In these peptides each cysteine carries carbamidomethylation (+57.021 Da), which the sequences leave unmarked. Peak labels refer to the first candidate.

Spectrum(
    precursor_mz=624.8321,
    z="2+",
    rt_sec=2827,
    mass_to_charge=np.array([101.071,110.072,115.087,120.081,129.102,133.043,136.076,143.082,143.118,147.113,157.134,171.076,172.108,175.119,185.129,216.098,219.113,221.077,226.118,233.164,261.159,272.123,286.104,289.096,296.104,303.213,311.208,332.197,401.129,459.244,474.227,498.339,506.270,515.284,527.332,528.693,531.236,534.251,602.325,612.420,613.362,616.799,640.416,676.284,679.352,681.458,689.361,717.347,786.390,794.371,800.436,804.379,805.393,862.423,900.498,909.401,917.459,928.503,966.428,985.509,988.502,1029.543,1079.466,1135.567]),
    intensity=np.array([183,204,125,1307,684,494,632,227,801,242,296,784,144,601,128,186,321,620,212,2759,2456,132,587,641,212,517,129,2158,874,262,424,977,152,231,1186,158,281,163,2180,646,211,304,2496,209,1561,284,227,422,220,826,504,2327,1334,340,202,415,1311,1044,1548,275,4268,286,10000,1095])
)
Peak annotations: 120.08 (immonium F); 129.10 (y1-H2O); 147.11 (y1); 233.16 (a2); 261.16 (b2); 303.21 (y2); 332.20 (b3); 459.24 (y8^2+); 515.28 (y4); 602.33 (y5); 717.35 (y6); 804.38 (y7); 917.46 (y8); 988.50 (y9); 1135.57 (y10)
Assignment: IFAISDSPDRK, firm
Mods: none
Molecular formula: C55H89N15O18
Theoretical neutral mass: 1247.6510 Da
Precursor error: -1.1 ppm
Explained intensity: 39%
Cleavages seen: 9 of 10
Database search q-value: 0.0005
Protein match: Dynein axonemal heavy chain 7 (Dhc36C, A0A6H2EJG3)
Position in protein: 1667-1677
Species: Drosophila melanogaster
Observed mass: 1247.650 Da
Stretches of unproven order: P8-D9

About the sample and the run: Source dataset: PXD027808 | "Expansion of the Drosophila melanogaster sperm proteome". Organism of origin: Drosophila melanogaster. Sample details: strain: w1118; material: sperm from seminal vesicles; time: 7 days old; medium: cornmeal medium. enzyme=trypsin. Which instrument? Q Exactive.